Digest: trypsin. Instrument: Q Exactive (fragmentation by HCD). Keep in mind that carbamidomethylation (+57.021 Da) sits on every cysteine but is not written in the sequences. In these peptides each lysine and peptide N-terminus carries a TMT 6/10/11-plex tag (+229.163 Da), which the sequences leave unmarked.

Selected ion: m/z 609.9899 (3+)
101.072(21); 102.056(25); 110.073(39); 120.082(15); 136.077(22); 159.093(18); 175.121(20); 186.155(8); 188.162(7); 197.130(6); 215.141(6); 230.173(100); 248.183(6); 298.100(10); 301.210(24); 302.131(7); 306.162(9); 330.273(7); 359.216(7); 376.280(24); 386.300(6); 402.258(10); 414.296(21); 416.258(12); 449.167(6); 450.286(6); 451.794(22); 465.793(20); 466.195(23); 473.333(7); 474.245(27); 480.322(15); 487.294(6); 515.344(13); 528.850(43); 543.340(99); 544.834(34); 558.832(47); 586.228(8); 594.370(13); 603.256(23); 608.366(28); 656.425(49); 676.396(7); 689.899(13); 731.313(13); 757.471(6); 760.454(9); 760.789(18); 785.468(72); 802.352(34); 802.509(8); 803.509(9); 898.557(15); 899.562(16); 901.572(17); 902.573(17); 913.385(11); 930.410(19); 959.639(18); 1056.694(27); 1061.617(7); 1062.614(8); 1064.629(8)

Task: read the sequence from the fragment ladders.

The neutral mass of the precursor (m/z 609.9899, 3+) is 1826.948 Da.

The y ladder begins at 19.018 (water plus a proton) and is read from the C-terminus:
y1 175.121: +156.103 = R
y2 306.162: +131.041 = M
y3 466.195: +160.033 = C(+57.02)
y4 603.256: +137.061 = H
y5 731.313: +128.057 = Q
y6 802.352: +71.039 = A
y7 930.410: +128.058 = Q
Last y ion to whole peptide (MH+): 897.55 = an unread stretch

b ions in order from the N-terminus, measured from a proton (1.007):
b1 301.210: +300.203 = A with the terminal +229.16
b2 414.296: +113.086 = L/I
b3 543.340: +129.044 = E
b4 656.425: +113.085 = L/I
b5 785.468: +129.043 = E
b6 898.557: +113.089 = L/I

The match is ALEIELQAQHCMR (calculated mass 1826.933 Da). These steps cannot tell L from I.

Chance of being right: 99%
Peak assignments: 101.072 -> imm Q, 102.056 -> imm E, 110.073 -> imm H, 175.121 -> y1, 230.173 -> tag ion, 298.100 -> internal-HC, 301.210 -> b1, 302.131 -> y4++, 306.162 -> y2, 386.300 -> a2, 414.296 -> b2, 449.167 -> y3-NH3, 466.195 -> y3, 515.344 -> a3, 543.340 -> b3, 586.228 -> y4-NH3, 603.256 -> y4, 656.425 -> b4, 731.313 -> y5, 757.471 -> a5, 785.468 -> b5, 802.352 -> y6, 898.557 -> b6, 899.562 -> b6 isotope, 913.385 -> y7-NH3, 930.410 -> y7